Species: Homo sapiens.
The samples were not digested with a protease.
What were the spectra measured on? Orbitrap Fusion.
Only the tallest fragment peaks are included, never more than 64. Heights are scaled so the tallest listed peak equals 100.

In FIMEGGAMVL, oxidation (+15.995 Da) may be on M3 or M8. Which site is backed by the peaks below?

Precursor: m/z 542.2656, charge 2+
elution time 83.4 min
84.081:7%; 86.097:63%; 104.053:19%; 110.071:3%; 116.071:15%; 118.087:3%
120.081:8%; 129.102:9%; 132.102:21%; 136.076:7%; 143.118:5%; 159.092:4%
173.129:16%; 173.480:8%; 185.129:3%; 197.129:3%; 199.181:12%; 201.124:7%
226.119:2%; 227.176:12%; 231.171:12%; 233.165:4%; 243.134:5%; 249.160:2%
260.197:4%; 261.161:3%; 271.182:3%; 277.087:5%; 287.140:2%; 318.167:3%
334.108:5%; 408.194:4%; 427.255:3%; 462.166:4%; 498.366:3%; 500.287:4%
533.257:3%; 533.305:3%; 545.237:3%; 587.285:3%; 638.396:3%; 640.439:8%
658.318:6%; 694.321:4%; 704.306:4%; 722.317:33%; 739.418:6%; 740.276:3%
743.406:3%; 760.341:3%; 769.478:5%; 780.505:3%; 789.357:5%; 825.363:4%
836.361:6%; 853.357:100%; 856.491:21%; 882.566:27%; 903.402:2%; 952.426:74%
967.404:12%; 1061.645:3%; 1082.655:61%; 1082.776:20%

Site assignment: M3 (FIM(+15.99)EGGAMVL). Localization to M3 is in line with b3 at 408.194 and b7 at 722.317; localization to M8 is not.

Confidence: 99%
Assigned peaks: 132.102 y1, 231.171 y2, 261.161 b2, 408.194 b3, 722.317 b7, 853.357 b8, 952.426 b9, 658.318 y7-H2O, 587.285 b6-CH4SO, 704.306 b7-H2O, 789.357 b8-CH4SO, 233.165 a2, 694.321 a7, 825.363 a8, 533.257 prec-H2O^2+, 277.087 int(M(+15.99)E), 334.108 int(M(+15.99)EG), 86.097 Imm-L/I, 104.053 Imm-M, 120.081 Imm-F